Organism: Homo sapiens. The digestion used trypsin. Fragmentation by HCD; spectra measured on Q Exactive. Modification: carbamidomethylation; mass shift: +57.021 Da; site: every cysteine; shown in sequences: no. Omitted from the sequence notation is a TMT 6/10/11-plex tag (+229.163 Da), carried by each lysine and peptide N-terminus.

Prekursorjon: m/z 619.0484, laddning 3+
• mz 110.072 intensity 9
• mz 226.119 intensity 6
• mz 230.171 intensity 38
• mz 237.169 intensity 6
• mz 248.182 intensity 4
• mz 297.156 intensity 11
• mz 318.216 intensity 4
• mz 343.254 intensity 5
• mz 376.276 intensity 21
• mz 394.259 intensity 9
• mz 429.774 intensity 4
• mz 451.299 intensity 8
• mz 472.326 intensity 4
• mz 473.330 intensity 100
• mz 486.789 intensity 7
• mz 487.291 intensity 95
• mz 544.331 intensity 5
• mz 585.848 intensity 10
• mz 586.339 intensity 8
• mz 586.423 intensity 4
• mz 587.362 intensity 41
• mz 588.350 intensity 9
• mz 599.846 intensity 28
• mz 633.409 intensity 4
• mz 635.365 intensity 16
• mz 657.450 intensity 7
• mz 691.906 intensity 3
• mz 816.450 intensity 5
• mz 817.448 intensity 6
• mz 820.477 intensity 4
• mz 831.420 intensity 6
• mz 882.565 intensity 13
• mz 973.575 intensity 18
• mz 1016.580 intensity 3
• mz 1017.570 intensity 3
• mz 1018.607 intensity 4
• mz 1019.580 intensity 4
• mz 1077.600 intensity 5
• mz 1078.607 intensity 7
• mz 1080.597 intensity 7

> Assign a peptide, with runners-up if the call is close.
KAEADPQAIPK
ID confidence: very high

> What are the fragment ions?
y2+: 473.330
b5++: 487.291
cleaved tag: 230.171
b7++: 599.846
y1+: 376.276
b5+: 973.575
b8++: 635.365
y6+: 882.565
internal PQA: 297.156
b3++: 394.259
y4+: 657.450
y2++: 237.169
internal PQ: 226.119
b4++: 429.774
b9++: 691.906

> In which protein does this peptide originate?
Methyl-CpG-binding protein 2 (MECP2, P51608), residues 256 to 266.

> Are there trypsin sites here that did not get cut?
Cleavage did not occur after K1; the total is 1.

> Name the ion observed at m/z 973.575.
m/z 973.575: b5+, the first 5 residues (KAEAD), charge 1+.